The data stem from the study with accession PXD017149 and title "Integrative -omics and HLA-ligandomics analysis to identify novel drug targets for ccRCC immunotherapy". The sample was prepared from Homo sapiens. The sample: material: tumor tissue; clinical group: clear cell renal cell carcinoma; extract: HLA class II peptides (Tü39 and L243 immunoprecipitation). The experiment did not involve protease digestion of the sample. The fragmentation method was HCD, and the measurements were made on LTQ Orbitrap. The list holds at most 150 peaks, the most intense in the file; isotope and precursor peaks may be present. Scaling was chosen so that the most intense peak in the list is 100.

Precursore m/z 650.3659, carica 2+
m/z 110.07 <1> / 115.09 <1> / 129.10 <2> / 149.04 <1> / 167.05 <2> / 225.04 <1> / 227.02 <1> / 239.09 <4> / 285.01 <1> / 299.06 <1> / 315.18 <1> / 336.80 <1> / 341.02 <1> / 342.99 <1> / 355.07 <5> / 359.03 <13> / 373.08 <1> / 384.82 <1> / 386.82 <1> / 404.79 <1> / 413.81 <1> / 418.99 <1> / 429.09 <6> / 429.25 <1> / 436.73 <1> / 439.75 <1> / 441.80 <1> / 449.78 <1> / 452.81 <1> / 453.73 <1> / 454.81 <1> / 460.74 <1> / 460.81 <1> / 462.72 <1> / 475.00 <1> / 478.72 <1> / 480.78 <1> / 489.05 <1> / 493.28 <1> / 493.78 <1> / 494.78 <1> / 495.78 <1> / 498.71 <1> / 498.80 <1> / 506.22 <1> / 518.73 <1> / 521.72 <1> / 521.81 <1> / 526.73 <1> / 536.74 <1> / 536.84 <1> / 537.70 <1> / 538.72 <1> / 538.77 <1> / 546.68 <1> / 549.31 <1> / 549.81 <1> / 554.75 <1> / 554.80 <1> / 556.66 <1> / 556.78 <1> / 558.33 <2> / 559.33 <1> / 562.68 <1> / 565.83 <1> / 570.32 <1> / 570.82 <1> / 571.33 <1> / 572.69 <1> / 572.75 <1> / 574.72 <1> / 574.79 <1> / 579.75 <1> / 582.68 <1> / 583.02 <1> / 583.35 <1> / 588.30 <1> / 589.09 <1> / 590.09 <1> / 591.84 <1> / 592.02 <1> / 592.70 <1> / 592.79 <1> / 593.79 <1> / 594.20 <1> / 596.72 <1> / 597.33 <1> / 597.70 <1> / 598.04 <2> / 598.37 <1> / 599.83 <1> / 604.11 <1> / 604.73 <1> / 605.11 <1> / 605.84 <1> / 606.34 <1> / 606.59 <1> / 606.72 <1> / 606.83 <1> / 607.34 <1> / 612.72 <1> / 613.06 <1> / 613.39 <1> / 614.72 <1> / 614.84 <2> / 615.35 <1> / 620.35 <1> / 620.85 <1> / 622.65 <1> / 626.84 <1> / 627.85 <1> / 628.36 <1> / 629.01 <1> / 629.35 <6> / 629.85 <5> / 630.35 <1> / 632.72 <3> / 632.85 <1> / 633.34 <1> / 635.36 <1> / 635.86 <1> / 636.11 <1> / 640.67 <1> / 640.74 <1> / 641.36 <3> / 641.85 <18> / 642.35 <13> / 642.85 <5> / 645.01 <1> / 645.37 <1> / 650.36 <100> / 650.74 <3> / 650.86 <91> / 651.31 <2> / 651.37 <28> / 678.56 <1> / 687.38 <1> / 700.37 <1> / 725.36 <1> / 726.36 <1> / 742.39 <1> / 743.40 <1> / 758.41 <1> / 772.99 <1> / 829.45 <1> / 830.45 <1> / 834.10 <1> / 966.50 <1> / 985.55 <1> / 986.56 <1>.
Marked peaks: 315.18 b3, 493.28 y10++, 493.78 y10++ isotope, 558.33 y6, 559.33 y6 isotope, 570.32 b11++, 570.82 b11++ isotope, 571.33 b11++ 2nd isotope, 605.84 b12++, 641.36 parent-H2O++, 641.85 parent-NH3++, 642.35 parent-NH3++ isotope, 642.85 parent-NH3++ 2nd isotope, 650.36 parent++, 650.86 parent++ isotope, 651.37 parent++ 2nd isotope, 687.38 y7, 725.36 b7-NH3, 742.39 b7, 743.40 b7 isotope, 758.41 y8, 829.45 y9, 830.45 y9 isotope, 966.50 b10-NH3, 985.55 y10, 986.56 y10 isotope
Possible peptides:
#1 SARRAAELGARAA (99%)
Chemical formula: C52H94N22O17
Monoisotopic mass: 1298.7167 Da
Source protein: Glutathione reductase, mitochondrial (GSR, P00390)
Species: Homo sapiens
Precursor neutral mass: 1298.717 Da
Residues the ladder does not order: S1-R3, L8-R11